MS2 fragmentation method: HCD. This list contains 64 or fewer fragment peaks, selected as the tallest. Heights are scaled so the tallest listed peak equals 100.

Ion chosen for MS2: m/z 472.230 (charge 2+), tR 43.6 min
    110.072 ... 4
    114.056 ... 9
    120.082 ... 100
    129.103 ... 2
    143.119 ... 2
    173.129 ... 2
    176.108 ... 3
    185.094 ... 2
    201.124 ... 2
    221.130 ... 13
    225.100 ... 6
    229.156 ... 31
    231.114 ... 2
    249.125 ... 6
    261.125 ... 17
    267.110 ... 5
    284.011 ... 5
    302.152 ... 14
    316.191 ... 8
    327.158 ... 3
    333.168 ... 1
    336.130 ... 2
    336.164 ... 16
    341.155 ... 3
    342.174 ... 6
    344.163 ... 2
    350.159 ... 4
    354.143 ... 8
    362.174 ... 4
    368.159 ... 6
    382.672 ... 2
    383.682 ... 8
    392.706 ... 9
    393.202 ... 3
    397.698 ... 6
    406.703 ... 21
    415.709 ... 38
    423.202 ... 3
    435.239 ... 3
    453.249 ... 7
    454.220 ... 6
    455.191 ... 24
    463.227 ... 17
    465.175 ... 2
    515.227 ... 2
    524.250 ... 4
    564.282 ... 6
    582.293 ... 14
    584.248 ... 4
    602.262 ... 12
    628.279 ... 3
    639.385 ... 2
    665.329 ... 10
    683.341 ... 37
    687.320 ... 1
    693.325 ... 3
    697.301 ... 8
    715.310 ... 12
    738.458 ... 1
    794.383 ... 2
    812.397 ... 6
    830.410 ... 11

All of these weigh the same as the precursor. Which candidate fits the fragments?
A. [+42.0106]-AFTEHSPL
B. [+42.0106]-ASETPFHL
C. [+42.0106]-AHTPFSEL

[+42.0106]-AFTEHSPL, listed as A.

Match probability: 90%
Ion assignments: y(2) at 229.156; y(3) at 316.191; y(4) at 453.249; y(5) at 582.293; y(6) at 683.341; y(6)++ at 342.174; y(7) at 830.410; y(7)++ at 415.709; b(1) at 114.056; b(2) at 261.125; b(3) at 362.174; b(5) at 628.279; b(6) at 715.310; y(4)-H2O at 435.239; y(5)-H2O at 564.282; y(6)-H2O at 665.329; y(6)-H2O++ at 333.168; y(7)-H2O at 812.397; y(7)-H2O++ at 406.703; b(3)-H2O at 344.163; b(6)-H2O at 697.301; prec-H2O++ at 463.227; SP internal at 185.094; FT-CO internal at 221.130; HS internal at 225.100; FT-H2O internal at 231.114; FT internal at 249.125; EH internal at 267.110; EHS-H2O internal at 336.130; EHS internal at 354.143; TEH internal at 368.159; TEHS internal at 455.191; FTEH internal at 515.227; immonium H at 110.072; immonium F at 120.082